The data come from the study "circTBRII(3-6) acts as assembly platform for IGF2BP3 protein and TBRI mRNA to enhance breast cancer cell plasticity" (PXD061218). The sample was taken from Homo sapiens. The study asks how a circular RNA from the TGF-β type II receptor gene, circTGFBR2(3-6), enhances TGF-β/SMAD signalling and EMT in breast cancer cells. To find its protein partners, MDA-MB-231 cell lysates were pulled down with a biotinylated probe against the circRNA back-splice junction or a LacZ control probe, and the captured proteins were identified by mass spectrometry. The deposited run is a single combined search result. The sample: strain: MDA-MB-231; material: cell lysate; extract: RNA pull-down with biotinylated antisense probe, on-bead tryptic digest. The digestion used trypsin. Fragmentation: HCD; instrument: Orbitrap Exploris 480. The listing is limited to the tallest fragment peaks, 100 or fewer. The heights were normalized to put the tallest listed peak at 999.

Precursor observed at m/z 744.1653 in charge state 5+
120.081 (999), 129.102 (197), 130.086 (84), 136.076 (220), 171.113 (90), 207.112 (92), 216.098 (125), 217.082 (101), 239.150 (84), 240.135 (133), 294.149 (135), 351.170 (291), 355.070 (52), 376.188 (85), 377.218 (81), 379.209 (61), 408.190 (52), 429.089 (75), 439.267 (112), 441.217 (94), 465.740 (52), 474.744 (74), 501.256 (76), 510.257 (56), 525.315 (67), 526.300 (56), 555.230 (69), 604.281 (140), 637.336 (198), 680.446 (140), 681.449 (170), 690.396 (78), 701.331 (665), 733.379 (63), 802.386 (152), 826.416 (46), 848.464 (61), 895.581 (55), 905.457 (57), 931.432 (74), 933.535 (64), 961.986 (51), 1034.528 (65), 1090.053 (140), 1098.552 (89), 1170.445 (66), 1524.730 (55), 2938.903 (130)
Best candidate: QKKASFEEASNQLINHIEQFLDTNETPYFM[Oxidation]K (probable)
Chemical formula: C165H250N42O54S
Precursor mass error: +2.0 ppm
Matched intensity: 78%
Backbone bonds with an ion: 11 of 30
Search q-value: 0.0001
Protein match: X-ray repair cross-complementing protein 5 (XRCC5, P13010)
Protein positions: 604-634
Organism: Homo sapiens
Measured neutral mass: 3715.790 Da
Fragment ions: 294.149 is y2; 441.217 is y3; 604.281 is y4; 701.331 is y5; 351.170 is y5^2; 802.386 is y6; 931.432 is y7; 690.396 is b6; 474.744 is b8^2; 510.257 is b9^2; 1034.528 is b18^2; 1098.552 is b19^2; 129.102 is y1-H2O; 130.086 is y1-NH3; 377.218 is y3-CH4SO; 637.336 is y5-CH4SO; 239.150 is b2-H2O; 240.135 is b2-NH3; 120.081 is b2-H2O^2; 439.267 is b4-NH3; 525.315 is b5-H2O; 526.300 is b5-NH3; 465.740 is b8-H2O^2; 501.256 is b9-H2O^2; 1090.053 is b19-NH3^2; 216.098 is int. TN; 217.082 is int. DT; 376.188 is int. FLD; 408.190 is int. PYF; 555.230 is int. PYFM[Oxidation]; 136.076 is Imm-Y